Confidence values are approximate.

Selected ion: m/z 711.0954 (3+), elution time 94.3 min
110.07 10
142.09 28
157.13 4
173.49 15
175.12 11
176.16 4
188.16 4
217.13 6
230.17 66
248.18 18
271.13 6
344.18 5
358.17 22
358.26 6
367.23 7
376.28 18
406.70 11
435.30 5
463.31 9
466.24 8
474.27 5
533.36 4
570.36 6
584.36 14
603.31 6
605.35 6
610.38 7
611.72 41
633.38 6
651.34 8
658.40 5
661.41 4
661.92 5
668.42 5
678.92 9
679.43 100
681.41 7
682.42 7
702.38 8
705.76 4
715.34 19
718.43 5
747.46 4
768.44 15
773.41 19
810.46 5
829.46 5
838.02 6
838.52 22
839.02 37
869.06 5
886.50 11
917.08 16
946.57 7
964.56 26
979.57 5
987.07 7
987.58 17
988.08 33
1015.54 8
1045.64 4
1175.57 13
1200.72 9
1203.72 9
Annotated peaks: 376.28 is y(1) +K(+229.16), 463.31 is y(2) +S, 610.38 is y(3) +F, 681.41 is y(4) +A, 768.44 is y(5) +S, 964.56 is y(7) +PV, 661.41 is y(8)^2 +K(+229.16), 838.52 is y(11)^2 +PGK(+72.02), 810.46 is b(5), 584.36 is b(6)^2 +K(+229.16), 682.42 is b(8)^2 +PV, 358.26 is y(1)-H2O, 230.17 is intact tag, 661.92 is y(8)^2 13C, 839.02 is y(11)^2 13C
Potential peptides:
* (+229.16)-PEPGK(+72.02)K(+229.16)PVSAFSK(+229.16) | 70%

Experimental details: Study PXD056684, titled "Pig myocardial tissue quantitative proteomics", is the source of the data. Sample origin: Sus scrofa domesticus. Conditions of this sample: strain: Large White; material: myocardial tissue. The enzyme used for digestion was trypsin. Precursors were fragmented using HCD; instrument: Orbitrap Fusion.